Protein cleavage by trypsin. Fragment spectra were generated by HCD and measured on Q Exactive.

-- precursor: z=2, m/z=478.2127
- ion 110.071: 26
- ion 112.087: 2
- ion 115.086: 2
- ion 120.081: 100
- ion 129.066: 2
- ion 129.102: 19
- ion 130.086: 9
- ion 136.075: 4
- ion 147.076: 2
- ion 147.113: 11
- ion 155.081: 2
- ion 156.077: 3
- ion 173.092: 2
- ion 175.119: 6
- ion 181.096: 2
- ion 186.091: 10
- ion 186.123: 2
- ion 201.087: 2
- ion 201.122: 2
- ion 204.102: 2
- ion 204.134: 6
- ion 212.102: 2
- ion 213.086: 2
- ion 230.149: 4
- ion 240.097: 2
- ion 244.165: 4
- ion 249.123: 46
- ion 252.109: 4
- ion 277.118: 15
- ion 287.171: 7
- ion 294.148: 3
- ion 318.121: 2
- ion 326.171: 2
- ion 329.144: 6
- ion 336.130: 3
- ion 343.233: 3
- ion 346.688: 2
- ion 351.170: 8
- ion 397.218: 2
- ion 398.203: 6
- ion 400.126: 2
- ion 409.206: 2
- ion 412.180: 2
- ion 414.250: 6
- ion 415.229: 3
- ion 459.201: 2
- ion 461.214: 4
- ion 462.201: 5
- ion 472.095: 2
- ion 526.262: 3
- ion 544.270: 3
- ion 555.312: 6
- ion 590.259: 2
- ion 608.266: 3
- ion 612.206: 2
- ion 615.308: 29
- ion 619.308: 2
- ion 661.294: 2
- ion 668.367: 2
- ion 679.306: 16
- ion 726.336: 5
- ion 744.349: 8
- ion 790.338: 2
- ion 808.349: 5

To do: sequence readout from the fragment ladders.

From precursor m/z 478.2127 and charge 2+, the neutral mass comes to 954.411 Da.

y series, reading in from the C-terminus, initial value water plus a proton (19.018):
y1 147.113: +128.095 = K
y2 204.134: +57.021 = G
y3 351.170: +147.036 = M(+15.99)
y5 608.266: +257.096 = a gap (could be C(+57.02) + P, or E + Q, in either order)
y6 679.306: +71.040 = A
y7 808.349: +129.043 = E
From the last y ion to the intact peptide (MH+): 147.07 = F

Partial sequence: FEA[257.096 Da]M(ox)GK.

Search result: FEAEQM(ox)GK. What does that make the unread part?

EQ accounts for the 257.096 gap (calc. 257.101).
The peptide's calculated mass is 954.412 Da.

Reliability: secure
Assignments: 120.081 imm. F, 249.123 a2, 615.308 y6-CH4SO, 129.102 y1-H2O, 679.306 y6, 277.118 b2, 147.113 y1, 130.086 y1-NH3, 744.349 y7-CH4SO, 351.170 y3, 287.171 y3-CH4SO, 329.144 internal-AEQ, 204.134 y2, 462.201 y4-NH3, 808.349 y7, 461.214 y4-H2O, 544.270 y5-CH4SO, 415.229 y4-CH4SO, 608.266 y5, 173.092 internal-EA-CO, 790.338 y7-H2O, 201.087 internal-EA, 186.123 y2-H2O, 661.294 y6-H2O, 590.259 y5-H2O